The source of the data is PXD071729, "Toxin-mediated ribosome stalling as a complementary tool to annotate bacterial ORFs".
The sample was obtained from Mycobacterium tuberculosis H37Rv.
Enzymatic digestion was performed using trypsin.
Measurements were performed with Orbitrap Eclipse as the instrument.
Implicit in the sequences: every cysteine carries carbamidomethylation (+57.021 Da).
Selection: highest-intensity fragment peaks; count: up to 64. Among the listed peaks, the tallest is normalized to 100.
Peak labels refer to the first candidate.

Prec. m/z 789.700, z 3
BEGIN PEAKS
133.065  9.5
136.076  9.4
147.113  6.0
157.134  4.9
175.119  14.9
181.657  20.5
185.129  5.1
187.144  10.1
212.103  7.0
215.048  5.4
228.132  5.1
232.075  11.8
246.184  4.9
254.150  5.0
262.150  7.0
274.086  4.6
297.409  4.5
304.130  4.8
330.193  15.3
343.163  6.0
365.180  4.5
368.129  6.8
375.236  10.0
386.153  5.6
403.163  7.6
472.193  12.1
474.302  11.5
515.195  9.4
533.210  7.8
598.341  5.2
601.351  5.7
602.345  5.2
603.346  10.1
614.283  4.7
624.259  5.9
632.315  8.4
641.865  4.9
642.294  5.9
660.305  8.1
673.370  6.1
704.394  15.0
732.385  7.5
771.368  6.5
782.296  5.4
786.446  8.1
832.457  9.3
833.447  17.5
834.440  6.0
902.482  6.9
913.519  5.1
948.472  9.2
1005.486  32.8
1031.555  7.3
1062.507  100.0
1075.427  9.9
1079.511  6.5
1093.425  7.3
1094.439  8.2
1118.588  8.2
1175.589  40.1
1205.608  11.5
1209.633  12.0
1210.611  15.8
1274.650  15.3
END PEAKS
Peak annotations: 175.119 is y1, 262.150 is y2, 375.236 is y3, 474.302 is y4, 603.346 is y5, 704.394 is y6, 833.447 is y7, 948.472 is y8, 1005.486 is y9, 1062.507 is y10, 1175.589 is y11, 1274.650 is y12, 232.075 is b2, 533.210 is b5, 1093.425 is b11, 386.153 is b4-H2O, 515.195 is b5-H2O, 1075.427 is b11-H2O, 228.132 is internal-LGG, 343.163 is internal-LGGD, 403.163 is internal-PTGM(+15.99)
Putative peptide: ACATEPTGM(+15.99)SAVLGGDETEVLSR
P(correct): 99%
Modified residues: oxidation on M9
Formula: C95H159N27O39S2
Share of listed intensity explained: 52%
Backbone bonds with an ion: 14 of 22
Organism: Mycobacterium tuberculosis
Order not fixed by the main ion series: A1-C2, A3-E5, P6-A11